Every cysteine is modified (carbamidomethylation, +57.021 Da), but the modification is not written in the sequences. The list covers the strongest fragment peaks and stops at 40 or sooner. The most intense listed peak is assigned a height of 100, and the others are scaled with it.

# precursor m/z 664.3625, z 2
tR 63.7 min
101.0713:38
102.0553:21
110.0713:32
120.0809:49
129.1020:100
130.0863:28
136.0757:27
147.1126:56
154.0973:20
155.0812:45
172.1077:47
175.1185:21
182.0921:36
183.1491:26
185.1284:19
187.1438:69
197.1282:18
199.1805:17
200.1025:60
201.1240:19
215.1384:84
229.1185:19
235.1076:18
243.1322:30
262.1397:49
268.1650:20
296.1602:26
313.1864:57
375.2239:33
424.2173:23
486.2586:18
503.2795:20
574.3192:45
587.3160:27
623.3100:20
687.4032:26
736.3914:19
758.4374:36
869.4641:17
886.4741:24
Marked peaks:
147.1126	y1+ +K
262.1397	y2+ +D
375.2239	y3+ +I
503.2795	y4+ +Q
574.3192	y5+ +A
687.4032	y6+ +L
758.4374	y7+ +A
200.1025	b2+ +QA
313.1864	b3+ +L
129.1020	y1-H2O+
130.0863	y1-NH3+
486.2586	y4-NH3+
869.4641	y8-NH3+
182.0921	b2-H2O+
296.1602	b3-NH3+
424.2173	b4-H2O+
623.3100	b6-H2O+
736.3914	b7-H2O+
101.0713	a1+
172.1077	a2+
185.1284	internal AL
201.1240	internal ID-CO
215.1384	internal LE-CO
229.1185	internal ID
243.1322	internal LE
102.0553	imm E
Peptide matches:
1. QALEQALAQIDK - 99%
Molecular formula: C57H98N16O20 | Theoretical neutral mass: 1326.7143 Da | From protein: Protein RecA (recA, A0A1I7N369) | Protein positions: 18-29 | Neutral mass: 1326.710 Da

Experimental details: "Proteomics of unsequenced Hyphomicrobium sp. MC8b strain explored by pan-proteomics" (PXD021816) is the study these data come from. Derived from Hyphomicrobium sp. MC8b. Experimental condition: strain: MC8b; material: cells; medium: mineral minimal medium; time: exponential phase; genome: PRJEB40967. Digestion protease: trypsin. Analysis was carried out on Q Exactive HF.